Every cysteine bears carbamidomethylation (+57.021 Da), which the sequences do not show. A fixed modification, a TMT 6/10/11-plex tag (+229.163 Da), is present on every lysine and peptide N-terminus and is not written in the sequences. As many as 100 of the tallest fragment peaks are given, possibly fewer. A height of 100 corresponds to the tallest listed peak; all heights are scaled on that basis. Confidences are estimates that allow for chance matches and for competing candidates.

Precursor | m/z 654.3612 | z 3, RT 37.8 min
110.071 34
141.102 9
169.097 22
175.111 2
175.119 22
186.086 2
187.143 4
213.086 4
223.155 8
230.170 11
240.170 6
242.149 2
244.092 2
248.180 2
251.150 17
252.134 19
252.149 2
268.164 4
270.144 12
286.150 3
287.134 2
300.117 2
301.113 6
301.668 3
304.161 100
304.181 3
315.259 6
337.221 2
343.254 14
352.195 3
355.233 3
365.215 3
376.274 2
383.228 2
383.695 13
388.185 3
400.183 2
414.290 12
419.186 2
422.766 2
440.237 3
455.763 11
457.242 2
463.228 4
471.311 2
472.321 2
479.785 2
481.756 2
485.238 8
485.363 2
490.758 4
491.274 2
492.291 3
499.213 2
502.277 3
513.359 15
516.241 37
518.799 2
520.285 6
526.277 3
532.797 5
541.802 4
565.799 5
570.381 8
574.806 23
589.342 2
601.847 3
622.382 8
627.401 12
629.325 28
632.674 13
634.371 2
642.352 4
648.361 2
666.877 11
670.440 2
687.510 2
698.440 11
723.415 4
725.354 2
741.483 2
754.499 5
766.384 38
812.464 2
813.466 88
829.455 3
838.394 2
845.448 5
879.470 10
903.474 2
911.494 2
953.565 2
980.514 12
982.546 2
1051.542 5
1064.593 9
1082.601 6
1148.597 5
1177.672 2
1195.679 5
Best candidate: IAVGGADPATIHLPDER
Confidence: 99%
Explained intensity: 82%
Bonds covered: 16 of 16
Neutral mass: 1960.062 Da
Residues whose order the peaks leave open: none
Explained peaks:
175.12 → y1
304.16 → y2
419.19 → y3
516.24 → y4
629.33 → y5
766.38 → y6
383.70 → y6^2
879.47 → y7
440.24 → y7^2
980.51 → y8
490.76 → y8^2
1051.54 → y9
526.28 → y9^2
1148.60 → y10
574.81 → y10^2
343.25 → b1
414.29 → b2
513.36 → b3
570.38 → b4
627.40 → b5
698.44 → b6
813.47 → b7
1082.60 → b10
1195.68 → b11
666.88 → b12^2
723.42 → b13^2
829.46 → b15^2
286.15 → y2-18
287.13 → y2-17
499.21 → y4-17
481.76 → y8-18^2
565.80 → y10-18^2
1064.59 → b10-18
1177.67 → b11-18
315.26 → a1
485.36 → a3
670.44 → a6
648.36 → precursor-18^3
141.10 → internal PA-28
169.10 → internal PA
186.09 → internal GGA
213.09 → internal DP
223.16 → internal IH-28
244.09 → internal GAD
251.15 → internal IH
252.13 → internal PAT-18
270.14 → internal PAT
301.11 → internal GGAD
352.20 → internal TIH
383.23 → internal PATI
463.23 → internal HLPD
520.29 → internal PATIH
110.07 → imm. H
230.17 → cleaved tag

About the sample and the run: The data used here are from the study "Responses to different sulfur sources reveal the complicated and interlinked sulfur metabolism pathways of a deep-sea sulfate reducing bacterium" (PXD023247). Material from Oceanidesulfovibrio marinus was analysed. Experimental condition: run type: fraction series; strain: CS1; material: cells. Protein cleavage by trypsin. Spectra were recorded on Q Exactive Plus using HCD fragmentation.